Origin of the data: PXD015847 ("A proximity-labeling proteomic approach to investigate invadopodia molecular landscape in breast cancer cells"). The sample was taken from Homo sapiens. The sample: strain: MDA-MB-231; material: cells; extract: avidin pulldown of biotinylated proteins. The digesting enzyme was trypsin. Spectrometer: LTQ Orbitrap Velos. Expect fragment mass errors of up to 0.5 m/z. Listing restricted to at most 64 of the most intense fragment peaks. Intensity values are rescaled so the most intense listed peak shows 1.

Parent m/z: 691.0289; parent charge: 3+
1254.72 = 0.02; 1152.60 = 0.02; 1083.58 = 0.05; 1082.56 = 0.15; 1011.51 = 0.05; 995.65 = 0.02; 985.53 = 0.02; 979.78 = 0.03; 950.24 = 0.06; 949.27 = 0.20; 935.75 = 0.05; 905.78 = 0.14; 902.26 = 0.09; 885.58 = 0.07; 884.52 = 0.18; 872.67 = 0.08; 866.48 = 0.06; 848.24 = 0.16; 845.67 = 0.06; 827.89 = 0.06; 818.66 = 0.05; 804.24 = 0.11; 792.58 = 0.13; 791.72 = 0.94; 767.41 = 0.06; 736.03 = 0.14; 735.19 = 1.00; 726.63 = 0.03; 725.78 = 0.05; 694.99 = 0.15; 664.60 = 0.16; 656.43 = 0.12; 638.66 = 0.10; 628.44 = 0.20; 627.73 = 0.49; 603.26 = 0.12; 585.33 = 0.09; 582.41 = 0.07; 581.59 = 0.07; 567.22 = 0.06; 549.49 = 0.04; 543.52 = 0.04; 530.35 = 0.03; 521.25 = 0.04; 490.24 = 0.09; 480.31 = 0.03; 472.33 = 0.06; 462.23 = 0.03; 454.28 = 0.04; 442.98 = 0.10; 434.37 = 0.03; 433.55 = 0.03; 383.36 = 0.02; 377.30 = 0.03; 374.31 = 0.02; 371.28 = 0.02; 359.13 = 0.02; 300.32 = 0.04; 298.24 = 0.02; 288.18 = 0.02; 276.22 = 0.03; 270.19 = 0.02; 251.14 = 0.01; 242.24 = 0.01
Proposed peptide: SSSDLITLPATTPPC(+57.02)PTK(+57.02)K
Reliability: 0.65
Alternative assignments: SSSDLITLPATTPPC(+57.02)PTKK(+57.02) [0.05]
These differ only in where the modification sits.
Interpreted peaks (best match): y13^2+ (735.19); y14^2+ (791.72); y11^2+ (627.73); y17^2+ (949.27); y7 (884.52); y15^2+ (848.24); y16^2+ (905.78); b6 (603.26); y7^2+ (442.98); b6-18 or b12-18^2+ (585.33); b5 (490.24); y7 13C (885.58); b5-18 (472.33); y7-18 (866.48); b4 (377.30); y4 (530.35); b4-18 (359.13); y11 (1254.72)